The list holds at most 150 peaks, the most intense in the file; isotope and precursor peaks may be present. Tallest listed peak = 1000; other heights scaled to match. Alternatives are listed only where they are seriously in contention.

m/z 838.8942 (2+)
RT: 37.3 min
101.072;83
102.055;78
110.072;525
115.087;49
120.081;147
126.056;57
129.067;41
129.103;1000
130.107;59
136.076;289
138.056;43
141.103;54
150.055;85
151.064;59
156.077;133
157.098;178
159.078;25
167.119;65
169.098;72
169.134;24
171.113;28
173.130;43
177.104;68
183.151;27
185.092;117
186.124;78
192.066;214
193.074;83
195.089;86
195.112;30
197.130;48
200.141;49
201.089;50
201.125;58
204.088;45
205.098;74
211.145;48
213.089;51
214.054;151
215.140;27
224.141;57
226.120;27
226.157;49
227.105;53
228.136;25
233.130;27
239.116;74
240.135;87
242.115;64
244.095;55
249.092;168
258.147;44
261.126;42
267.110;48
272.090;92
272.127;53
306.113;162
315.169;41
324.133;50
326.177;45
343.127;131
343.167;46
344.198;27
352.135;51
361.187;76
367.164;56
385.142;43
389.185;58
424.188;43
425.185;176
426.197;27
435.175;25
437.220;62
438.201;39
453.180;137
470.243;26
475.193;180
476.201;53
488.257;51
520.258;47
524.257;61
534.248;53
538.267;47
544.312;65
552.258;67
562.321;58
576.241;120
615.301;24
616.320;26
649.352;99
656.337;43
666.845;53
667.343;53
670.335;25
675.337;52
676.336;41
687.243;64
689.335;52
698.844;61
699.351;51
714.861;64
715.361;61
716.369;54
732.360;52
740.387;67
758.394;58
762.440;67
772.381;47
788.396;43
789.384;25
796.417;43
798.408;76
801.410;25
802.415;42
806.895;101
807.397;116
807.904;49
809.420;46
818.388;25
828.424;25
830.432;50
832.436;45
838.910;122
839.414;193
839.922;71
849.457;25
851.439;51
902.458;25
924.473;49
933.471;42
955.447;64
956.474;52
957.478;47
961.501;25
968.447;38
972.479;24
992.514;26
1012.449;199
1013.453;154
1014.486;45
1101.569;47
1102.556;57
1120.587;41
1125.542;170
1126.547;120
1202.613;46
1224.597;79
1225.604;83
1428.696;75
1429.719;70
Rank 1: TM[+15.9949]GFVIGHEITHGFD
Reliability: 99%
Also possible: none
Mods: oxidation on M2
Chemical formula: C75H109N19O23S
Precursor error: +4.4 ppm
Explained intensity: 35%
Protein match: Neprilysin-2-like (LOC103516775, A0A1S3DE08)
Protein positions: 540-554
Order not fixed by the main ion series: T1-M2
Assignments:
102.055,imm E
110.072,imm H
120.081,imm F
185.092,b2-CH4SO
242.115,b3-CH4SO
249.092,b2
306.113,b3
324.133,internal GHE
352.135,internal M[+15.9949]GF
389.185,b4-CH4SO
425.185,a4
435.175,b4-H2O
437.220,internal IGHE
453.180,b4
475.193,y4
476.201,y4 isotope
524.257,a5
534.248,b5-H2O
552.258,b5
576.241,y5
670.335,b12^2+
689.335,y6
698.844,b13^2+
699.351,b13^2+ isotope
714.861,y13^2+
715.361,y13^2+ isotope
772.381,b14^2+
806.895,p-CH4SO^2+
807.397,p-CH4SO^2+ isotope
807.904,p-CH4SO^2+ 2nd isotope
818.388,y7
955.447,y8
1012.449,y9
1013.453,y9 isotope
1125.542,y10
1126.547,y10 isotope
1202.613,b11
1224.597,y11
1225.604,y11 isotope
1428.696,y13

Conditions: The sample is from Diaphorina citri. Protease: none. Mass spectrometer: Orbitrap Fusion Lumos.